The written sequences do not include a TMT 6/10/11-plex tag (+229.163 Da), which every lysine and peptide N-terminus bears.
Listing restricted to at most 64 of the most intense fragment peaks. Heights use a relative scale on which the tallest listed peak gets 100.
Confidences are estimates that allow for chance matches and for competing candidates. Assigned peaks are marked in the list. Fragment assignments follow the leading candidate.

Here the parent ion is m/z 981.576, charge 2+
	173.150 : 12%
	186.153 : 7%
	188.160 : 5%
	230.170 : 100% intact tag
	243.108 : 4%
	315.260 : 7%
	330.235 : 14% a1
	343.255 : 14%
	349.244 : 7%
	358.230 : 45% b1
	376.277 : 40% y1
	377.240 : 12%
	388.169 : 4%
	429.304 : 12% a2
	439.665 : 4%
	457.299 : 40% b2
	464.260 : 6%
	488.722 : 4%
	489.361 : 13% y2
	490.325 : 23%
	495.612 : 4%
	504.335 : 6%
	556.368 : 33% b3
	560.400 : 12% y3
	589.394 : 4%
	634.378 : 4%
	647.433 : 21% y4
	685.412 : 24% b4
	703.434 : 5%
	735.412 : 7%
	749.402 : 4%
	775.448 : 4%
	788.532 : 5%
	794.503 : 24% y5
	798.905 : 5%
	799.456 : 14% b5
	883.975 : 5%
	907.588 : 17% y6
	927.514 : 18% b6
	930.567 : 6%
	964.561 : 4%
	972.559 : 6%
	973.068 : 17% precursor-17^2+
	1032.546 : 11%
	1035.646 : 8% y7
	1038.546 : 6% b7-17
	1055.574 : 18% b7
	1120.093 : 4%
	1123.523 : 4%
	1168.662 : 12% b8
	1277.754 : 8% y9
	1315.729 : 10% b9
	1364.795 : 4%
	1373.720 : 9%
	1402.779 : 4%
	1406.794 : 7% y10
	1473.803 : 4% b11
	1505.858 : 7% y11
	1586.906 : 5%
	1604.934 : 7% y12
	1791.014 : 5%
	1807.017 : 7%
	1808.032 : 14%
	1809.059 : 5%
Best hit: QVVENQQLFSALK
Est. probability: 99%
Modifications: only the fixed ones | Formula: C83[13C]8H150N20[15N]2O25 | Theoretical neutral mass: 1961.1352 Da | Bonds covered: 12 of 12 | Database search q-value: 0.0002 | Precursor neutral mass: 1961.137 Da

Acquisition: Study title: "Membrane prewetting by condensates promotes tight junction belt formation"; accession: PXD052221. Sample: Canis lupus familiaris. Recorded for this sample: strain: MDCK-II. Proteins were proteolysed with trypsin. The instrument was Orbitrap Fusion Lumos.